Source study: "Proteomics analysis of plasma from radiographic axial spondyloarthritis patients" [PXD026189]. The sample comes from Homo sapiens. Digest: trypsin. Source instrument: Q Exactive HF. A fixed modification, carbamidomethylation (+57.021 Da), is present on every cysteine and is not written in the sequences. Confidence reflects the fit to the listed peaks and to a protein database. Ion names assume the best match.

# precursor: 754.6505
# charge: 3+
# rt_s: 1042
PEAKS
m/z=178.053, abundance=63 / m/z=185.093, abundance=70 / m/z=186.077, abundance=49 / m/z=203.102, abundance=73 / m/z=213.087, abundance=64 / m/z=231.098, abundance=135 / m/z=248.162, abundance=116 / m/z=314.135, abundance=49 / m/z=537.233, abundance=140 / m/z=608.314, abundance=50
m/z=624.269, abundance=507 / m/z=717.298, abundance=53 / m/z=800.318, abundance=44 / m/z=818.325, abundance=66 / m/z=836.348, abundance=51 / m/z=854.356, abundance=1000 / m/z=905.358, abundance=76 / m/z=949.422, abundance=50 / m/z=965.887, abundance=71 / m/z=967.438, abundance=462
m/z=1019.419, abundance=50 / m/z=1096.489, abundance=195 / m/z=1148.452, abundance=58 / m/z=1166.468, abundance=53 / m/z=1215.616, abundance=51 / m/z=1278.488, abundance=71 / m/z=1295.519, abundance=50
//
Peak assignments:
248.162  y_2 +TK
537.233  y_4 +CE
624.269  y_5 +S
854.356  y_7 +TE
967.438  y_8 +L
1096.489  y_9 +E
231.098  b_2 +ET
836.348  b_7
1166.468  b_10 +SNE
1295.519  b_11 +E
949.422  y_8-H2O
213.087  b_2-H2O
314.135  b_3-H2O
818.325  b_7-H2O
905.358  b_8-H2O
1019.419  b_9-H2O
1148.452  b_10-H2O
1278.488  b_11-NH3
203.102  a_2
Rank 1: ETTCSKESNEELTESCETK
Conf.: 99%
Next best: none close
Modifications: only the fixed ones
Calculated mass: 2260.9311 Da
Share of listed intensity explained: 88%
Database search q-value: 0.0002
Protein: Kininogen-1 (KNG1, P01042)
Organism: Homo sapiens